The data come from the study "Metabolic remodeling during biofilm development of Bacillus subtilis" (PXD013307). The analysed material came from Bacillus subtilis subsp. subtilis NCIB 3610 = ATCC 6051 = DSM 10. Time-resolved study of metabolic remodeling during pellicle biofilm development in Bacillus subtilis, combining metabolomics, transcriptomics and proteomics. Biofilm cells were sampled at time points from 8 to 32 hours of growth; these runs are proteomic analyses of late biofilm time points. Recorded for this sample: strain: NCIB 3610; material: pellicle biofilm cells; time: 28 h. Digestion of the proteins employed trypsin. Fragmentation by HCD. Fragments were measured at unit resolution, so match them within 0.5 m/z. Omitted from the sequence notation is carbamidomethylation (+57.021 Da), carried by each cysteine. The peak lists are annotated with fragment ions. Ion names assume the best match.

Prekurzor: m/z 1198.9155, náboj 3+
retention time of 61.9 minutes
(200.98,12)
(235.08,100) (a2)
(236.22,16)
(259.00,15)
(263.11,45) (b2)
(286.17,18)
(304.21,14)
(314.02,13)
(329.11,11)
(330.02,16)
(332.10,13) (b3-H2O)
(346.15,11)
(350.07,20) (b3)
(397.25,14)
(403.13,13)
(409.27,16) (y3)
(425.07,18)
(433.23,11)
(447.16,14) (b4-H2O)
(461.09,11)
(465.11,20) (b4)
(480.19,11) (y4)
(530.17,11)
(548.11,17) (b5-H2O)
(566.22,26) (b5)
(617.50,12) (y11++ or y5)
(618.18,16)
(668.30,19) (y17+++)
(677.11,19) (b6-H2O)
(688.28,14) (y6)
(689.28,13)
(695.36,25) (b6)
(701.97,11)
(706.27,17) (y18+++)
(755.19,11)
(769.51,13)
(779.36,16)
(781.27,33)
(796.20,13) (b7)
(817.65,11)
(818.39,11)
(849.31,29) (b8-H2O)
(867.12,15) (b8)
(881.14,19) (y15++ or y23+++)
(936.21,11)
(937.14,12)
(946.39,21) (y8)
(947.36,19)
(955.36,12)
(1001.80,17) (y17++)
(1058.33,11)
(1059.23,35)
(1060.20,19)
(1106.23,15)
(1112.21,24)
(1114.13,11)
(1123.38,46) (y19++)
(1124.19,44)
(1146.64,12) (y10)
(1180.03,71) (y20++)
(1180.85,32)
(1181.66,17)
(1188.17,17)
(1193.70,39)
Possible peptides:
#1 DFSDTETASVALIENLQREELSSIEEAHAYAR (firm)
Mods: none
Chemical formula: C153H240N42O58
Precursor mass error: +3.5 ppm
Intensity explained: 49%
Source protein: Nucleoid occlusion protein (noc, P37524)
Residues: 107-138
Species: Bacillus subtilis